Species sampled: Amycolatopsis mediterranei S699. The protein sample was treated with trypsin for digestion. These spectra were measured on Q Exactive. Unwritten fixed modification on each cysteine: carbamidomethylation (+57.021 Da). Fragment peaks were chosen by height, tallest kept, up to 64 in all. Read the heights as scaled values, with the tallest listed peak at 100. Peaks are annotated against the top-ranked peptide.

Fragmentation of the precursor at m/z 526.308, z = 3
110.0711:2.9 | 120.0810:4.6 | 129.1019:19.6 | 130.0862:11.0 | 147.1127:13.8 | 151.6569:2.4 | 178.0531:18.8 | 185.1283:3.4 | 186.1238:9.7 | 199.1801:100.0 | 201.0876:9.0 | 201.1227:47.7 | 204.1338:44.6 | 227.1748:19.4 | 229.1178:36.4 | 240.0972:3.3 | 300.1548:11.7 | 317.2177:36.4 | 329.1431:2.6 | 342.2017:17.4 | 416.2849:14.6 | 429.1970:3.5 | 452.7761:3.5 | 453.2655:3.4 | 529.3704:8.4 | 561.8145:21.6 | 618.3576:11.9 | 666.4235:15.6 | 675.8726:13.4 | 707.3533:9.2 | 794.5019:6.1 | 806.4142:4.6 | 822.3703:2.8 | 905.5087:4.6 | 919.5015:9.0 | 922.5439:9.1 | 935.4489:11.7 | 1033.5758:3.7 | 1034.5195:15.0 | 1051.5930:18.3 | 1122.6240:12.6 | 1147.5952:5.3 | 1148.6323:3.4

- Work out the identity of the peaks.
  imm H (110.0711) | y1-H2O (129.1019) | y1-NH3 (130.0862) | y1 (147.1127) | int LA (185.1283) | y2-H2O (186.1238) | a2 (199.1801) | int AE (201.0876) | int LD-CO (201.1227) | y2 (204.1338) | b2 (227.1748) | int LD (229.1178) | int DLA (300.1548) | y3 (317.2177) | int AEQ (329.1431) | b3 (342.2017) | y4 (416.2849) | int DLAE (429.1970) | y8-NH3++ (453.2655) | y5 (529.3704) | y10++ (561.8145) | y11++ (618.3576) | y6 (666.4235) | y12++ (675.8726) | y8 (922.5439) | y9-H2O (1033.5758) | y9 (1051.5930) | y10 (1122.6240)

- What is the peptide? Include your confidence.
  LLDLAEQQHLVLGK
Match probability: 99%

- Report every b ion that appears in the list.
  b2 and b3.

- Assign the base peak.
  Assignment for m/z 199.1801: a2, i.e. the first 2 residues (LL), charge 1+, minus CO.

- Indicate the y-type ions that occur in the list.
  y1, y2, y3, y4, y5, y6, y8, y9, y10, y11 and y12.